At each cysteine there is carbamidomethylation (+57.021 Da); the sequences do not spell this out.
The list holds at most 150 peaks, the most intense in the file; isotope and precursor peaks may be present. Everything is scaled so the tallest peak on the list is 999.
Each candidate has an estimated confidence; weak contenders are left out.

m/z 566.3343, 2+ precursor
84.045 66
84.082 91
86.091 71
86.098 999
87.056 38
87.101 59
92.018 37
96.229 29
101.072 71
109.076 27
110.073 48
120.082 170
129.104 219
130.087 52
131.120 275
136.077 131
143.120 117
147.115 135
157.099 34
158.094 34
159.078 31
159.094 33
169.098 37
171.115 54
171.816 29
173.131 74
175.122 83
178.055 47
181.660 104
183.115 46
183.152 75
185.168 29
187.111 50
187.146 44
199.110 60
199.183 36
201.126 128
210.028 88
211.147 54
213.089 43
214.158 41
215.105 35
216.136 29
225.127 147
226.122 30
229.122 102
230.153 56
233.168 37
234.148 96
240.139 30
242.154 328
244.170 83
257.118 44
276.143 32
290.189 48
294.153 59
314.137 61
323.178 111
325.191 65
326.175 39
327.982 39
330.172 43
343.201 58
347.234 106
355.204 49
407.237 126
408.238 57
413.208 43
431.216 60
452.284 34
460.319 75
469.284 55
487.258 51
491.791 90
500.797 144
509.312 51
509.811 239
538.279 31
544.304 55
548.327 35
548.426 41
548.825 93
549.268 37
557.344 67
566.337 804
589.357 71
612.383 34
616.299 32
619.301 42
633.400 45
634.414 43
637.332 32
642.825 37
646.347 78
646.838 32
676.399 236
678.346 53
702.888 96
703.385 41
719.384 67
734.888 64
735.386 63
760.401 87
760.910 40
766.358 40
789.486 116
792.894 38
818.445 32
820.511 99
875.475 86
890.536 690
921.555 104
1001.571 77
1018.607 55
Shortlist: {"LQTLSEILSK": "99%"}
Formula: C50H90N12O17
Precursor mass error: -0.6 ppm
Explained intensity: 40%
Bonds covered: 9 of 9
Organism: Mus musculus
Precursor neutral mass: 1130.654 Da
Order taken from the database: none
Ion assignments: 84.045 imm(E-H2O) | 84.082 imm(K-NH3) | 86.098 imm(L/I) | 87.101 imm(L/I) isotope | 101.072 imm(Q) | 129.104 y1-H2O | 130.087 y1-NH3 | 147.115 y1 | 214.158 a2 | 216.136 y2-H2O | 225.127 b2-NH3 | 234.148 y2 | 242.154 b2 | 325.191 b3-H2O | 326.175 b3-NH3 | 330.172 internal-LSE | 343.201 b3 | 347.234 y3 | 460.319 y4 | 500.797 y9-H2O++ | 557.344 parent-H2O++ | 589.357 y5 | 676.399 y6 | 789.486 y7 | 890.536 y8 | 1001.571 y9-NH3 | 1018.607 y9

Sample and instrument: Taxonomy: Mus musculus. Sample conditions: material: keratinocytes; genotype: Cre-inducible TurboID-MAP3K1 transgenic. Enzyme: trypsin. Fragmentation: HCD; instrument: Orbitrap Eclipse.